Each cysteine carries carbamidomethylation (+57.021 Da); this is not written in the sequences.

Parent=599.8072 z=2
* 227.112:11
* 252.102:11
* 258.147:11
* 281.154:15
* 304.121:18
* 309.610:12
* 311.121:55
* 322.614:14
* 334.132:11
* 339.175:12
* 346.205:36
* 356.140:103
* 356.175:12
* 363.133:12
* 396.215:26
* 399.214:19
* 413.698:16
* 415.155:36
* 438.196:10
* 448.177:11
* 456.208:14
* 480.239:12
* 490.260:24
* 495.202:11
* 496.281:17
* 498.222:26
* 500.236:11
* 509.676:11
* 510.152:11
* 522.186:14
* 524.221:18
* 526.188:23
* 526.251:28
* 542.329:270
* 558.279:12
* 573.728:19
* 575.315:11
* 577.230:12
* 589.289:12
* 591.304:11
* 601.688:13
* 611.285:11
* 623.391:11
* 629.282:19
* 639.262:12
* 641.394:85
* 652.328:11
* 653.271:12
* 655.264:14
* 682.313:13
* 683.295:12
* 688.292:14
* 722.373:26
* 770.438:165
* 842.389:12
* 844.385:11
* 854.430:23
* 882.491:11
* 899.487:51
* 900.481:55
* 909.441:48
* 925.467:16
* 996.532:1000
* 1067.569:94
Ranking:
1. MAPEEVPVAQK, 99%
Elemental formula: C52H87N13O17S
Mass error: -5.4 ppm
Explained intensity: 63%
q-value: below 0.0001
Organism: Caulobacter vibrioides
Precursor neutral mass: 1197.600 Da
Order taken from the database: P7-V8, A9-K11
Labelled peaks:
- 996.532: y9+
- 542.329: y5+
- 770.438: y7+
- 1067.569: y10+
- 641.394: y6+
- 899.487: y8+
- 346.205: y3+
- 490.260: y9-NH3++
- 258.147: y2-NH3+

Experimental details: Organism(s): Caulobacter vibrioides NA1000. Sample conditions: strain: NA1000; medium: PYE. Cleaved with trypsin. Instrument = timsTOF Pro.